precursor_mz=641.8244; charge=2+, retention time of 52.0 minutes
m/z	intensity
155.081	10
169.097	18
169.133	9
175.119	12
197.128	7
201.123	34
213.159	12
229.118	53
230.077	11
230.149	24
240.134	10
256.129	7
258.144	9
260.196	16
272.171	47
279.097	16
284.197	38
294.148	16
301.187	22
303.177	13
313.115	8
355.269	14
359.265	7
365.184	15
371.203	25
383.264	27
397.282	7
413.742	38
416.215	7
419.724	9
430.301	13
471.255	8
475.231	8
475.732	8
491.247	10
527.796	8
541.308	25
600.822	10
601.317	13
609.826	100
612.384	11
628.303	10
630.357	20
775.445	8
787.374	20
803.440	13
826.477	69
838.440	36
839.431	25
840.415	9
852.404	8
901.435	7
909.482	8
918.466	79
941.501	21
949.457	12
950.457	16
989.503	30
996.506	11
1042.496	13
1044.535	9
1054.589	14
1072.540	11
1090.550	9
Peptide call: RVDVAVYDAM(ox)K, 99%
Mods: oxidation on M10
Precursor mass error: -3.5 ppm
Intensity explained: 32%
Cleavages seen: 5 of 10
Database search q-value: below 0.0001
Source protein: Sugar ABC transporter, periplasmic sugar-binding protein (SPO0379, Q5LXG2)
Location: 255-265
Species: Ruegeria pomeroyi
Residues the ladder does not order: R1-D3, V4-A5, V6-Y7, M10-K11
Fragment ions: 294.15 y2+ +M(ox)K | 365.18 y3+ +A | 371.20 b3+ +RVD | 541.31 b5+ +VA | 803.44 b7+ +VY | 918.47 b8+ +D | 989.50 b9+ +A | 230.15 y2-CH4SO+ | 301.19 y3-CH4SO+ | 416.22 y4-CH4SO+ | 901.44 b8-NH3+ | 1072.54 b10-CH4SO+ | 775.45 a7+ | 609.83 p-CH4SO++
Another precursor seems to contribute: VEIDPVTKEPR (2+, m/z 641.85): 175.12 y1+ | 229.12 b2+ | 272.17 y2+ | 630.36 y5+ | 826.48 y7+ | 941.50 y8+ | 1054.59 y9+

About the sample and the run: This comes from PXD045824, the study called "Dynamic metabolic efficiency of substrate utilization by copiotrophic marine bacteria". Species in the dataset: Alteromonas macleodii and Ruegeria pomeroyi DSS-3. Recorded for this sample: strain: DSS-3; material: cells; medium: acetate. Protein digestion was performed with trypsin. Recorded on Orbitrap Fusion.